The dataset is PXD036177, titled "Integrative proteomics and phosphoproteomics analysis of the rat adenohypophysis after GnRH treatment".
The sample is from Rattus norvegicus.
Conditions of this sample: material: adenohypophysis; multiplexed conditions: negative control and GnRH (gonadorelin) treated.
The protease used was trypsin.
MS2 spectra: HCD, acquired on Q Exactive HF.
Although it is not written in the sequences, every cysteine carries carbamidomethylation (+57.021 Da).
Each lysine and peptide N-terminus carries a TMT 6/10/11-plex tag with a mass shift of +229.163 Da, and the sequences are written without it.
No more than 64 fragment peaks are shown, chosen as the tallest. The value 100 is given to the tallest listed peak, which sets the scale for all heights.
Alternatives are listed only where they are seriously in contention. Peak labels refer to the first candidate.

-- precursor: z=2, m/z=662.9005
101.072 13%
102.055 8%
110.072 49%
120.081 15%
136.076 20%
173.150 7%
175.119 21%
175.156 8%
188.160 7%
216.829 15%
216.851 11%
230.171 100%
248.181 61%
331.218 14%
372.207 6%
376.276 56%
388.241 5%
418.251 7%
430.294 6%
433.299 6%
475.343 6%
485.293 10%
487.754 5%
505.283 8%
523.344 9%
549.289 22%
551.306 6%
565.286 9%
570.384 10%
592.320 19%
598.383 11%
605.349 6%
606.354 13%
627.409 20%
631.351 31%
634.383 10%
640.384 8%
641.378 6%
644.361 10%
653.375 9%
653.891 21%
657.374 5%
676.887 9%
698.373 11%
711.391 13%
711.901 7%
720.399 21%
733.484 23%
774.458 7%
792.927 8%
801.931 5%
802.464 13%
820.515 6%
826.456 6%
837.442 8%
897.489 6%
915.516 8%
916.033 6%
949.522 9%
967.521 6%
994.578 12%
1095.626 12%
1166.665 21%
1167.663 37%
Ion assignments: 120.081 is imm F, 230.171 is whole tag, 331.218 is b(1), 376.276 is y(1), 418.251 is b(2), 505.283 is b(3), 523.344 is y(2), 592.320 is b(4), 653.891 is precursor-H2O++, 733.484 is y(4), 820.515 is y(5), 949.522 is b(7), 994.578 is y(7)
First choice: TSSSPLFK [99%]
Elemental formula: C55[13C]8H103N11[15N]2O17
Calculated monoisotopic mass: 1323.7804 Da
Precursor error: +4.6 ppm
Explained intensity: 32%
Bond coverage: 6 of 7
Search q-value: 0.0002
Protein match: PHD finger protein 3 (Phf3, D3ZKI5)
Organism: Rattus norvegicus
Neutral mass: 1323.786 Da
Order not fixed by the main ion series: P5-L6